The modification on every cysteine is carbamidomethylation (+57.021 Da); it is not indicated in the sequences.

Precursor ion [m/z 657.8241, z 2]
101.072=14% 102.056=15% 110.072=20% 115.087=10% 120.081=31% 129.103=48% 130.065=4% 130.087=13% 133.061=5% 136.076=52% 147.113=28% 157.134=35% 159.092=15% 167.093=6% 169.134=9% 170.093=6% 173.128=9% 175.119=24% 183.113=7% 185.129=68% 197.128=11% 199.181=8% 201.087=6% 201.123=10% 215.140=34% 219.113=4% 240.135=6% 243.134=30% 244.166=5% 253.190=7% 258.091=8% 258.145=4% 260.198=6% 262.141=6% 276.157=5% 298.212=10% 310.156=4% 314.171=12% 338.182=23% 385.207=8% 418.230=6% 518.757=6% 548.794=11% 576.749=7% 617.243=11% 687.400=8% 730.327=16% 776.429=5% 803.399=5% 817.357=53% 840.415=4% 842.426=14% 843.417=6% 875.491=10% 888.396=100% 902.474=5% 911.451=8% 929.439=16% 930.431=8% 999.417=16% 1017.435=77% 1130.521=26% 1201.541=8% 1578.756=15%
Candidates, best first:
1. LAIEASLN(-nh3)DEEK | 0.70
2. something else | 0.30
Precursor neutral mass: 1313.634 Da
Explained peaks: 888.40 (y8); 1017.44 (y9); 185.13 (b2); 817.36 (y7); 129.10 (y1-18); 157.13 (a2); 215.14 (int(IE-28)); 243.13 (int(IE)); 147.11 (y1); 1130.52 (y10); 730.33 (y6); 999.42 (y9-18); 102.06 (immonium E); 130.09 (y1-17); 314.17 (int(AIE)); 617.24 (y5); 298.21 (b3); 201.12 (int(SL)); 173.13 (int(SL-28)); 385.21 (int(AIEA)); 183.11 (int(SL-18)); 201.09 (int(EA)); 276.16 (y2); 258.15 (y2-18)

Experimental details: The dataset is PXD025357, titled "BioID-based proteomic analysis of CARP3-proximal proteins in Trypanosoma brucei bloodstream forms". Sample species: Trypanosoma brucei. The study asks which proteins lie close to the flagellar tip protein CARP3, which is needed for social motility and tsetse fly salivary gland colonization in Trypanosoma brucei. Conditions of this sample: material: cells; time: bloodstream form. Enzyme: trypsin. Which instrument? Q Exactive. The software merged each recognised isotope cluster into one peak at charge 1.